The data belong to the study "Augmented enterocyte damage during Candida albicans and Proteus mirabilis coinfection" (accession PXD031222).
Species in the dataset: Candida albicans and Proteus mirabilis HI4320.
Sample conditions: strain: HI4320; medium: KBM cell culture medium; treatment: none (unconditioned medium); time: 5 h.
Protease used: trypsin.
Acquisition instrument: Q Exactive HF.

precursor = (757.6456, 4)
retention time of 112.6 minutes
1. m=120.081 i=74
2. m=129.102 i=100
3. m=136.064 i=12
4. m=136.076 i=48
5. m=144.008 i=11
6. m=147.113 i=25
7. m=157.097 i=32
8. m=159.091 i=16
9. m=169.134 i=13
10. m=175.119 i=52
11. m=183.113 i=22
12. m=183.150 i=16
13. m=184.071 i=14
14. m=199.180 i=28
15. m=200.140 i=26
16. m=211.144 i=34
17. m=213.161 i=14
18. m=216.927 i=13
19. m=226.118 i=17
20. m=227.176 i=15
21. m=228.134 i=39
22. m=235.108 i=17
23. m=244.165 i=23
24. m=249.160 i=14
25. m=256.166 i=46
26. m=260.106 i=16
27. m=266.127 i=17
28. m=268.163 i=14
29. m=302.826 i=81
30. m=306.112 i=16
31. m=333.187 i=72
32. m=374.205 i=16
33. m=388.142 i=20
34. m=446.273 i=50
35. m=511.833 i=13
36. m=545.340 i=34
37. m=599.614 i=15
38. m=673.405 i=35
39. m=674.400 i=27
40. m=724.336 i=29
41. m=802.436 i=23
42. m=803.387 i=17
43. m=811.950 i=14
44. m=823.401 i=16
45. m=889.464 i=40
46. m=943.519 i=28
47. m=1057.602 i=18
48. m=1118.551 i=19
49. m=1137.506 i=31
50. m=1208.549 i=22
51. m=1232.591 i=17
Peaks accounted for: 129.102 a2, 136.076 Y immonium, 157.097 b2, 175.119 y1, 256.166 b3, 374.205 internal PLY, 724.336 y6, 823.401 y7, 943.519 b9, 1137.506 y10, 1208.549 y11
ID: GVVADKPLYILNITQGHAGQEVNSANYR
Probability: 0.90
Mods: none
Elemental formula: C133H211N39O42
Mass error: -1.3 ppm
Bond coverage: 8 of 27
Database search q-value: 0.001
Protein's organism: Proteus mirabilis
Observed mass: 3026.553 Da
Order not fixed by the main ion series: G1-V2, A4-Y9, I10-H17, G19-E21, N23-Y27